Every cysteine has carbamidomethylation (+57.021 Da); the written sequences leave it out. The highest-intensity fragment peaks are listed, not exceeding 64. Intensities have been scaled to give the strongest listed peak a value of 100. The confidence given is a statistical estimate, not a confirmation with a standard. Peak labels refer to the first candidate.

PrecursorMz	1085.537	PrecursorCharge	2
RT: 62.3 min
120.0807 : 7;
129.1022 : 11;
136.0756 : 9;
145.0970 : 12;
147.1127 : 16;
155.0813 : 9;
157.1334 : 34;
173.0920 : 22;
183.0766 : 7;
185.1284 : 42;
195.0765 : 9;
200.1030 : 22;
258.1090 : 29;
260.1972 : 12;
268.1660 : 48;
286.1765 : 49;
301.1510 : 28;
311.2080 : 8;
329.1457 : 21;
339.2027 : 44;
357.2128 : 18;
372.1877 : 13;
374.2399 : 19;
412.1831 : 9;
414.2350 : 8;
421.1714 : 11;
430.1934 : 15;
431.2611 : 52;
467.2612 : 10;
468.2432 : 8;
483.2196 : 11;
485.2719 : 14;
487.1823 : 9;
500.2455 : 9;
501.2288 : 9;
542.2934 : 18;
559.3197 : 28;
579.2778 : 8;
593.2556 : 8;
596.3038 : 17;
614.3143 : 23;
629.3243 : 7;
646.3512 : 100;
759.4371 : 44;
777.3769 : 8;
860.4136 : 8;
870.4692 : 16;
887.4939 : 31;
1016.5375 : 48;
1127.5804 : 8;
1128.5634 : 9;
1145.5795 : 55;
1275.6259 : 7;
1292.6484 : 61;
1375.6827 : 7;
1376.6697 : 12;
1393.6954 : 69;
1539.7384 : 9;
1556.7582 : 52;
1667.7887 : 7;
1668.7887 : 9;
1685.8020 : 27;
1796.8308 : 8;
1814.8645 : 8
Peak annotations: y1 147.1127, y2 260.1972, y3 374.2399, y4 431.2611, y5 559.3197, y6 646.3512, y7 759.4371, y8 887.4939, y9 1016.5375, y10 1145.5795, y11 1292.6484, y12 1393.6954, y13 1556.7582, y14 1685.8020, b2 185.1284, b3 286.1765, b4 357.2128, b5 485.2719, b6 614.3143, b7 777.3769, b16 1796.8308, y1-H2O 129.1022, y4-NH3 414.2350, y5-NH3 542.2934, y6-NH3 629.3243, y8-NH3 870.4692, y10-NH3 1128.5634, y11-NH3 1275.6259, y12-H2O 1375.6827, y12-NH3 1376.6697, y13-NH3 1539.7384, y14-H2O 1667.7887, y14-NH3 1668.7887, b3-H2O 268.1660, b4-H2O 339.2027, b5-H2O 467.2612, b5-NH3 468.2432, b6-H2O 596.3038, b8-H2O 860.4136, a2 157.1334, TA-CO internal 145.0970, TA-H2O internal 155.0813, TA internal 173.0920, AQ internal 200.1030, QE internal 258.1090, TAQ internal 301.1510, AQE internal 329.1457, QEY internal 421.1714, TAQE internal 430.1934, imm. F 120.0807, imm. Y 136.0756
Likeliest peptide: ALTAQEYTFEEQLSQGNLK, probability 0.99
Mods: none
Formula: C95H148N24O34
Explained intensity: 91%
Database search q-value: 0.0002
Order not shown by the fragments: A1-L2

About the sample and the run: The protein sample was treated with trypsin for digestion. Measured on Orbitrap Exploris 480 (HCD).